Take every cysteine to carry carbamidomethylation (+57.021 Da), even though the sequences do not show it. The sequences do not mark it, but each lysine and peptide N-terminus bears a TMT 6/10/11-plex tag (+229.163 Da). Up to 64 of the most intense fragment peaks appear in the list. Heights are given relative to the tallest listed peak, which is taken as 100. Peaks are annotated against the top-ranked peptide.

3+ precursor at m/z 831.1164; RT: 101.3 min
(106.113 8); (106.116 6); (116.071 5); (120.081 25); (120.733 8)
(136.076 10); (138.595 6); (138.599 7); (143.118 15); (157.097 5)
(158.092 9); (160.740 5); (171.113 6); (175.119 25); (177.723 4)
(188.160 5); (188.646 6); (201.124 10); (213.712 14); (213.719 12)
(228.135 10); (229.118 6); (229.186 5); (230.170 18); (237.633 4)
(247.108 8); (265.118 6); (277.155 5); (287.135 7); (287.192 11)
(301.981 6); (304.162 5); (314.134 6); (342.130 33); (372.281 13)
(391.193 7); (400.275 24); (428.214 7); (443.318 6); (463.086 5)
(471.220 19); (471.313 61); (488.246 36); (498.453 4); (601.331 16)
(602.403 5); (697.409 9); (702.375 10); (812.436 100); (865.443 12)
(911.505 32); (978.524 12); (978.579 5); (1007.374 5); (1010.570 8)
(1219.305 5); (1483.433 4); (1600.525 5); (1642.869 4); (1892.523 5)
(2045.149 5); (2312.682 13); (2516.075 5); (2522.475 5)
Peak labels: 175.119 y1, 304.162 y2, 391.193 y3, 488.246 y4, 601.331 y5, 702.375 y6, 865.443 y7, 978.524 y8, 287.192 b1, 400.275 b2, 471.313 b3, 697.409 b5, 812.436 b6, 911.505 b7, 1010.570 b8, 158.092 y1-NH3, 287.135 y2-NH3, 471.220 y4-NH3, 372.281 a2, 443.318 a3, 143.118 int. VA-CO, 171.113 int. VA, 201.124 int. DI-CO, 228.135 int. VAG, 229.118 int. DI, 247.108 int. YT-H2O, 265.118 int. YT, 277.155 int. IY, 314.134 int. PSE, 342.130 int. PED, 120.081 imm(F), 136.076 imm(Y), 230.170 cleaved tag
Peptide candidates:
1. GIAPEDVVAGLFDIYTIPSER: confident
Molecular formula: C111[13C]4H180N25[15N]O35 | Theoretical neutral mass: 2490.3209 Da | Intensity explained: 75% | Protein's organism: Drosophila melanogaster | Observed mass: 2490.327 Da | Residues whose order the peaks leave open: P4-E5, A9-D13

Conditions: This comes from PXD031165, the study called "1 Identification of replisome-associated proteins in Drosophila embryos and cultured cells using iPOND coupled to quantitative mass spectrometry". Sample from Drosophila melanogaster. Experimental condition: material: whole embryos; time: 3-5 h after egg laying (post-MZT); extract: iPOND streptavidin pull-down of EdU-labelled nascent chromatin; multiplexed conditions: EdU pulse and thymidine chase replicates. Proteins were subjected to digestion with trypsin. Peptide fragmentation: HCD.